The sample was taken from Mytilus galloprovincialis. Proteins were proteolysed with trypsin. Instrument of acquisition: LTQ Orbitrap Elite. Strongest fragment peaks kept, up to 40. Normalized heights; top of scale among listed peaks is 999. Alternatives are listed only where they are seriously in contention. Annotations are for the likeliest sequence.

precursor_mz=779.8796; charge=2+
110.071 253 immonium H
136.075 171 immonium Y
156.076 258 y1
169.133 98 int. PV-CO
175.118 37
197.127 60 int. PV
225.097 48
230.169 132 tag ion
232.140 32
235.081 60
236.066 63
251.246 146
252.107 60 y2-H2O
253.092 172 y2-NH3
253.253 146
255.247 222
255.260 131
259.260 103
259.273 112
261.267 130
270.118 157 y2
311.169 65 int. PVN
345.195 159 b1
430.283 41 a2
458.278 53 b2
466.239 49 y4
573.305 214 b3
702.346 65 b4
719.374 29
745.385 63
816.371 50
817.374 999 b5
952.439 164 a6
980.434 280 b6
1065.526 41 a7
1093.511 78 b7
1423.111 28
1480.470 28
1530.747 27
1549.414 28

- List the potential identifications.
  [TMT6plex]-DIDEDYLPVNH
Posterior probability: 0.99

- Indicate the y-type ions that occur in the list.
  y1, y2 and y4.

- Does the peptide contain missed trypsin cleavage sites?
  The peptide contains none.

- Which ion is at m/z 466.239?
  The ion y4 accounts for m/z 466.239: the last 4 residues (PVNH), charge 1+.

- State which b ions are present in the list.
  b1, b2, b3, b4, b5, b6 and b7.